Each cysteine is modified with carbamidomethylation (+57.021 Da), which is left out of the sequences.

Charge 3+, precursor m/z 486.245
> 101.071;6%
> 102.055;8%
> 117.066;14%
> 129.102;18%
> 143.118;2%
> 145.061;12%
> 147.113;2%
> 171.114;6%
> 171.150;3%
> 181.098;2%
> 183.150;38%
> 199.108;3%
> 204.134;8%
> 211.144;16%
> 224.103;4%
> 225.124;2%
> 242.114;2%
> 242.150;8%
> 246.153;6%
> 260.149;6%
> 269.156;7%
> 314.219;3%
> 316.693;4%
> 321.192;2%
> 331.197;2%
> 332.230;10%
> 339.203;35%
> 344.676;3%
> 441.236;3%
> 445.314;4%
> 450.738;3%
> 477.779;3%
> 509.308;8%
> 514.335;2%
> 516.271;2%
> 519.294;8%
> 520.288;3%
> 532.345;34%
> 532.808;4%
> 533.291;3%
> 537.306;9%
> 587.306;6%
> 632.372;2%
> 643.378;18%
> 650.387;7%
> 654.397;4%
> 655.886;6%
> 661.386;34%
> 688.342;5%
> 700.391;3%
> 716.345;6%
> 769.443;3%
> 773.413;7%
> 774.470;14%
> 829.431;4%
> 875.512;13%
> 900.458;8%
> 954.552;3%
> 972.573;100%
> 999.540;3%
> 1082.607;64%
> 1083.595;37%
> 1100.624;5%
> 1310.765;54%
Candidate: AGEEAVALEAGHRF
Confidence: 0.90
PTMs: none | Formula: C63H97N19O21 | Calculated mass: 1455.7106 Da | Explained intensity: 7% | Bonds covered: 6 of 13
Identified fragments: 516.271 y(4); 587.306 y(5); 716.345 y(6); 829.431 y(7); 900.458 y(8); 450.738 y(8)++; 999.540 y(9); 441.236 y(3)-H2O; 101.071 a(2); 102.055 immonium E
Another precursor seems to contribute: GSPIQPTLESLKGK, 3+, precursor 485.61. Ions: 145.061 b(2); 147.113 y(1); 204.134 y(2); 242.114 b(3); 332.230 y(3); 445.314 y(4); 532.345 y(5); 661.386 y(6); 774.470 y(7); 972.573 y(9); 1100.624 y(10); 1310.765 y(12)

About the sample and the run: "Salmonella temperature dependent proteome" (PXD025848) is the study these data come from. Sample origin: Salmonella enterica subsp. enterica serovar Typhimurium str. 14028S. Sample details: strain: 14028s (NCTC 12023); genotype: wild type; material: whole cell lysate; treatment: growth temperature 20 °C; medium: LB medium. The proteins were cleaved with trypsin. MS used: Q Exactive.